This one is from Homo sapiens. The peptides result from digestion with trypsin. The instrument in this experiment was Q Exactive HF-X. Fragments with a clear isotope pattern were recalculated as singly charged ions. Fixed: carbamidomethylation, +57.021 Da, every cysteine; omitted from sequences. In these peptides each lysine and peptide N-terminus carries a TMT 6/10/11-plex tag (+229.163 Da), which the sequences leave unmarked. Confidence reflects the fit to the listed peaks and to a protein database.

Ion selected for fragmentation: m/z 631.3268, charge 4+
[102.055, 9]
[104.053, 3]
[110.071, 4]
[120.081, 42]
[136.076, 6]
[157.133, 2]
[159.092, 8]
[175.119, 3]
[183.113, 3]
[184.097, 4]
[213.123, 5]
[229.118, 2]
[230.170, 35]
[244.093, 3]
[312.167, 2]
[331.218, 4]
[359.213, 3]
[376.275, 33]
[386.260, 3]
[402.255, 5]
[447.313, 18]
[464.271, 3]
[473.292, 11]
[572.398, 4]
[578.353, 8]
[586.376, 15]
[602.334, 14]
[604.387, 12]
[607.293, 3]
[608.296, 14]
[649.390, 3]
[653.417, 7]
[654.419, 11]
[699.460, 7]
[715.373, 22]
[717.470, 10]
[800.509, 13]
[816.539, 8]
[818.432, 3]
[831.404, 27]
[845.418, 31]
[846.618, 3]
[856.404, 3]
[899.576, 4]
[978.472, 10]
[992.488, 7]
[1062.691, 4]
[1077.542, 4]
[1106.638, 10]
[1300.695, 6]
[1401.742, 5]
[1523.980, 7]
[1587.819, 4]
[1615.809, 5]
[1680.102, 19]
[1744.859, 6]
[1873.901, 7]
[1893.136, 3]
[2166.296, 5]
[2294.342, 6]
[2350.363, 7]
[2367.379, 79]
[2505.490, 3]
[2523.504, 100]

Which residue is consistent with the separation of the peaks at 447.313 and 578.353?
Gap 131.040: methionine (M), residue mass 131.040.

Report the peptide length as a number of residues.
Number of residues: 15.

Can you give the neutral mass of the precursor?
2521.278 Da; that is (m/z − 1.00728) times 4.

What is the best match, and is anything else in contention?
FSYNDSKEWEEAMAK
Match confidence: very high

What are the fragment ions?
376.275: y1 | 447.313: y2 | 578.353: y3 | 649.390: y4 | 464.271: b2 | 856.404: b5 | 1300.695: b7 | 715.373: b8^2+ | 1615.809: b9 | 1744.859: b10 | 1873.901: b11 | 1587.819: a9 | 102.055: imm E | 104.053: imm M | 120.081: imm F | 136.076: imm Y | 159.092: imm W | 230.170: cleaved tag

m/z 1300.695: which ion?
The m/z 1300.695 peak is b7, meaning the first 7 residues (FSYNDSK), charge 1+.